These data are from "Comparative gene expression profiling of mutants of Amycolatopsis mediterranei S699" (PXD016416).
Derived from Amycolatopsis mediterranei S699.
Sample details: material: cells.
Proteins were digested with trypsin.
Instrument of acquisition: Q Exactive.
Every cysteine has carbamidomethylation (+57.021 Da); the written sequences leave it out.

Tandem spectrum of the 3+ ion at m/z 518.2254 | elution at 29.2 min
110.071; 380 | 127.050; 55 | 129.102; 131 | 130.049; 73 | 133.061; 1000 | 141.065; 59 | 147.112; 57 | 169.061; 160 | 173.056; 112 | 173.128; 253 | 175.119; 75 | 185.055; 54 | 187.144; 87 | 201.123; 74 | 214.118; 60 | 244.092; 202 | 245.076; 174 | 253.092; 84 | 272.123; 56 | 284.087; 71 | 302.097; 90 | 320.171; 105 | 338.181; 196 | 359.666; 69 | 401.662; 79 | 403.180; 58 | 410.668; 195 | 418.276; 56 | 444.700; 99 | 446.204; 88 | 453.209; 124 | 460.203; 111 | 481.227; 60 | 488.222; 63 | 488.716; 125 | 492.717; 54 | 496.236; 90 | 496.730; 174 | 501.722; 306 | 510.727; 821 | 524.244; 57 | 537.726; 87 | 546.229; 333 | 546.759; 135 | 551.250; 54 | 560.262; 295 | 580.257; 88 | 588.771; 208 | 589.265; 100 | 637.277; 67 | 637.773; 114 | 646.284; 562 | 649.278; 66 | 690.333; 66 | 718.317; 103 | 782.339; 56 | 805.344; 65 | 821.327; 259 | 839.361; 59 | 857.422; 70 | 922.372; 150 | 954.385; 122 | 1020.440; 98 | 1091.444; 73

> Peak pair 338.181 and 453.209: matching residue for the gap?
Subtraction gives 115.028, which matches the residue mass of aspartate (D) (115.027).

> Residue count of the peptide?
16 amino acid residues.

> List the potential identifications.
SLHDAGHSTNVGDEGG, almost certain

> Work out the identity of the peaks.
Imm-H = 110.071 | y2+ = 133.061 | int(GD) = 173.056 | a2+ = 173.128 | b2+ = 201.123 | int(NV) = 214.118 | y3-H2O+ = 244.092 | int(DE) = 245.076 | int(HD) = 253.092 | int(VGD) = 272.123 | int(GDE-H2O) = 284.087 | int(GDE) = 302.097 | b3-H2O+ = 320.171 | b3+ = 338.181 | b7++ = 359.666 | b8++ = 403.180 | b9-H2O++ = 444.700 | b4+ = 453.209 | b10-H2O++ = 501.722 | b10++ = 510.727 | b5+ = 524.244 | b11-H2O++ = 551.250 | b11++ = 560.262 | b12-NH3++ = 580.257 | b12++ = 588.771 | b13-H2O++ = 637.277 | b13-NH3++ = 637.773 | b13++ = 646.284 | a7+ = 690.333 | b7+ = 718.317 | y10-H2O+ = 954.385 | b10+ = 1020.440